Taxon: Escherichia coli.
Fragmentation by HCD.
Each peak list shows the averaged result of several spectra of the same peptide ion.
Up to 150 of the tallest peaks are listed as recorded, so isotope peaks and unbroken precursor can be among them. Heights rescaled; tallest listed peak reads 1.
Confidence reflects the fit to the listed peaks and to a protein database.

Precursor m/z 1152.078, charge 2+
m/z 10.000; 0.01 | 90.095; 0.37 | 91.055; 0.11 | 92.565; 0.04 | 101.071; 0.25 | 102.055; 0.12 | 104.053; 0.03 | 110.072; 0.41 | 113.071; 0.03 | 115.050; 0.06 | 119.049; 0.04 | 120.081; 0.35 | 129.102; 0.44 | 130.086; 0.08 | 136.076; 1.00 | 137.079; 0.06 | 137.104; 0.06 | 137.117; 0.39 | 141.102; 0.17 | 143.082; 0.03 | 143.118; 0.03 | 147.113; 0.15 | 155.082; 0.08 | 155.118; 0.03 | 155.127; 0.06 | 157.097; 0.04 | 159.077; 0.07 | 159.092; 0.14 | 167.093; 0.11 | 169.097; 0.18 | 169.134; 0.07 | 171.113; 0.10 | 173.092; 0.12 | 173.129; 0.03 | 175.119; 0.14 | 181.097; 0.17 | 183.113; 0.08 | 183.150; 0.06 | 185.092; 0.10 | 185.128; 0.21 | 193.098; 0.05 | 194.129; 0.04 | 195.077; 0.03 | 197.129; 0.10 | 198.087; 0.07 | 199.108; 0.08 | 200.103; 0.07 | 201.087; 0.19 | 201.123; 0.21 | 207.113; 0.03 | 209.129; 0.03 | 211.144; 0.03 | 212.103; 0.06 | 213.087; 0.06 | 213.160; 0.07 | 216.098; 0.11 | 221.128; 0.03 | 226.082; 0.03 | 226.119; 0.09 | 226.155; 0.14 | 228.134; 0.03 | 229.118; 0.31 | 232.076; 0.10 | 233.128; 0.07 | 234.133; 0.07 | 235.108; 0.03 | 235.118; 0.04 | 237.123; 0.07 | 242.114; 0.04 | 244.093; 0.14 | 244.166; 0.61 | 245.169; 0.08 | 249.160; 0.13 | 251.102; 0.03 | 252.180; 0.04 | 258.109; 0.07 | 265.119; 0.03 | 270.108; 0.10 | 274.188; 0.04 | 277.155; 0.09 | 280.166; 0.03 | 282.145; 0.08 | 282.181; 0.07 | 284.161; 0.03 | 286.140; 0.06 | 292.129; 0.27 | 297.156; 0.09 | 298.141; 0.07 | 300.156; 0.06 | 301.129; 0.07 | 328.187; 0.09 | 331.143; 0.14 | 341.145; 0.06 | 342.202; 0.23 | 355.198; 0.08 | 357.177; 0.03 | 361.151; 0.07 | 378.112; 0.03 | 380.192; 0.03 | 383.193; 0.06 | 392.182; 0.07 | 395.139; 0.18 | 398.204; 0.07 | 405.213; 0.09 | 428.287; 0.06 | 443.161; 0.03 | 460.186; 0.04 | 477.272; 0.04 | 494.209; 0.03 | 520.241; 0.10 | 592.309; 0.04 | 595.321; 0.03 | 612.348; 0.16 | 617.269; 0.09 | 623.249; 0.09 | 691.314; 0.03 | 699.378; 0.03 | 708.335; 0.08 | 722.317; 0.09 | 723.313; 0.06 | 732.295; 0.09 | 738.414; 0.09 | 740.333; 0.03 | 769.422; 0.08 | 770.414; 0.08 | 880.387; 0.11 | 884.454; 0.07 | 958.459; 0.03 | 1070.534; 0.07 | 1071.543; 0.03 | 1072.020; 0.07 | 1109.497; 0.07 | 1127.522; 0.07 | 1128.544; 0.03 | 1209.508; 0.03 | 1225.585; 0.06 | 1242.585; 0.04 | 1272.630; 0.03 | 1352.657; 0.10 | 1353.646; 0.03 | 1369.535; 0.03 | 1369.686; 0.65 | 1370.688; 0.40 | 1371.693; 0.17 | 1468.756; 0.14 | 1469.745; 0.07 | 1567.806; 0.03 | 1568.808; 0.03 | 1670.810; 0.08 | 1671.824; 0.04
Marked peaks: 136.076 [imm Y], 1369.686 [y12], 244.166 [y2], 129.102 [y1-H2O], 1370.688 [y12+i], 229.118 [b2], 101.071 [imm Q], 342.202 [b3], 201.123 [a2], 395.139 [internal-YQC], 1371.693 [y12+2i], 612.348 [y5], 147.113 [y1], 159.092 [imm W], 226.155 [y2-H2O], 331.143 [internal-QCV], 1468.756 [y13], 1352.657 [y12-NH3], 520.241 [internal-DLYQ], 405.213 [internal-LYQ], 282.145 [internal-PTT-H2O], 130.086 [y1-NH3], 245.169 [y2+i], 770.414 [y7], 1469.745 [y13+i], 1070.534 [y9], 884.454 [y8], 392.182 [internal-DLY], 300.156 [internal-PTT], 137.079 [imm Y+i], 1568.808 [y14+i], 595.321 [y5-NH3], 494.209 [internal-YQCV], 1071.543 [y9+i], 1353.646 [y12-NH3+i], 699.378 [y6], 1567.806 [y14], 1272.630 [y11]
Shortlist:
#1 IDLYQCVVPTTWNASPRDPK	99%
Calculated mass: 2302.1416 Da; Cleavages seen: 13 of 19; Protein: Hydrogenase-1 large chain (hyaB, P0ACD8)